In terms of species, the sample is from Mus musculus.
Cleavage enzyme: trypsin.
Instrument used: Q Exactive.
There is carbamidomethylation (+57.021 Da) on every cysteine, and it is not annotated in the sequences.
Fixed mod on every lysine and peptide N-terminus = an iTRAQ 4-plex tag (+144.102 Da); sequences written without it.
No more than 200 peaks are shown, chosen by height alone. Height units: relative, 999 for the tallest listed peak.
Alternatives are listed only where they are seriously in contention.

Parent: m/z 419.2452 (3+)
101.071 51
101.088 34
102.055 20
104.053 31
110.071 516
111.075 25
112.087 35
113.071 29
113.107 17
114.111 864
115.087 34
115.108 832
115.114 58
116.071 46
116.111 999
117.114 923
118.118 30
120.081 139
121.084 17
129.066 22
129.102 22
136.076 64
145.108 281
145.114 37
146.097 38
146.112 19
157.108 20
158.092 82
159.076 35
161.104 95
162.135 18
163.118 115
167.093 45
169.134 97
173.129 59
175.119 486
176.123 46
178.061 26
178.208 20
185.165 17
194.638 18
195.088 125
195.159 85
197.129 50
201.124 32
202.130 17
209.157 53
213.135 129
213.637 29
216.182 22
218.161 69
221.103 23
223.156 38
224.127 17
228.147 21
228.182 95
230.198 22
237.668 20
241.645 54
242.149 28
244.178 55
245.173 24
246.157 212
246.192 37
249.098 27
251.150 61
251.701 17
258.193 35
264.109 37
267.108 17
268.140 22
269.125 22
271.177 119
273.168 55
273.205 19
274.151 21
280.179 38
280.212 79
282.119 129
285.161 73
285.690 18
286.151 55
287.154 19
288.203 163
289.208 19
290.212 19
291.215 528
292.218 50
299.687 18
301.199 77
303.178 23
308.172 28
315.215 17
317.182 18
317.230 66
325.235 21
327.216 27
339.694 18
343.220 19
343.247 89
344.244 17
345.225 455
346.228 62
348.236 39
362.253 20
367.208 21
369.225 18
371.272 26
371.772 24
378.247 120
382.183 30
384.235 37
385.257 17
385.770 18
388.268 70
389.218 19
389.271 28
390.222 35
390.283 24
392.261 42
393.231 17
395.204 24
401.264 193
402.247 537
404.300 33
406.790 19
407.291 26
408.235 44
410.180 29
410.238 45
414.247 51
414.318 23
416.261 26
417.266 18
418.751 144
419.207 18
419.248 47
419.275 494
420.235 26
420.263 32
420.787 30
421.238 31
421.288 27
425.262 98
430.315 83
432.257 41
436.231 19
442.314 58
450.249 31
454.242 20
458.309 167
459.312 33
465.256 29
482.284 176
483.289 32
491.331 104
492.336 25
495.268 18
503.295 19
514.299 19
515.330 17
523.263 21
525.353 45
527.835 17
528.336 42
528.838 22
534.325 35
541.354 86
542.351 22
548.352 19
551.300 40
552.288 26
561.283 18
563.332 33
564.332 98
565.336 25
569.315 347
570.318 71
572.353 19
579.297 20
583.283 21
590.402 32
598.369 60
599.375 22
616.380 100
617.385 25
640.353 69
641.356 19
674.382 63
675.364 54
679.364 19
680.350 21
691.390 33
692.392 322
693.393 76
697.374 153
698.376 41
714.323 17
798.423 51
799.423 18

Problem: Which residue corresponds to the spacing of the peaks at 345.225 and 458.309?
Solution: Subtraction gives 113.084, which matches the residue mass of leucine or isoleucine (L/I) (113.084).

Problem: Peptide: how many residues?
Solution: It has 11 residues.

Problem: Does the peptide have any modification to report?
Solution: No, there is none to report.

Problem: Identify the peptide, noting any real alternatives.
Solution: TVLTGASGHLR (firm)

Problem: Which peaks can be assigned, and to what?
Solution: 175.119: y_1, 288.203: y_2, 425.262: y_3, 213.135: y_3++, 482.284: y_4, 241.645: y_4++, 569.315: y_5, 285.161: y_5++, 640.353: y_6, 697.374: y_7, 798.423: y_8, 246.157: b_1, 345.225: b_2, 458.309: b_3, 616.380: b_5, 157.108: y_1-H2O, 158.092: y_1-NH3, 271.177: y_2-NH3, 408.235: y_3-NH3, 465.256: y_4-NH3, 551.300: y_5-H2O, 552.288: y_5-NH3, 679.364: y_7-H2O, 680.350: y_7-NH3, 327.216: b_2-H2O, 598.369: b_5-H2O, 218.161: a_1, 317.230: a_2, 430.315: a_3, 419.248: precursor+++, 101.071: internal GA-CO, 129.066: internal GA, 159.076: internal TG, 167.093: internal GH-CO, 195.088: internal GH, 223.156: internal HL-CO, 251.150: internal HL, 264.109: internal SGH-H2O, 282.119: internal SGH, 308.172: internal GHL, 395.204: internal SGHL, 110.071: imm. H, 112.087: imm. R-NH3, 145.108: whole tag, 114.111: reporter ion, 115.108: reporter ion, 115.114: reporter ion, 116.111: reporter ion, 117.114: reporter ion, 111.075: imm. H 13C, 118.118: reporter ion 13C, 146.112: whole tag 13C, 176.123: y_1 13C, 213.637: y_3++ 13C, 242.149: y_4++ 13C, 289.208: y_2 13C, 346.228: b_2 13C, 459.312: b_3 13C, 483.289: y_4 13C, 570.318: y_5 13C, 599.375: b_5-H2O 13C, 617.385: b_5 13C, 641.356: y_6 13C, 698.376: y_7 13C, 799.423: y_8 13C

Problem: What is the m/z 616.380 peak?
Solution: It is b_5 at m/z 616.380: the first 5 residues (TVLTG), charge 1+.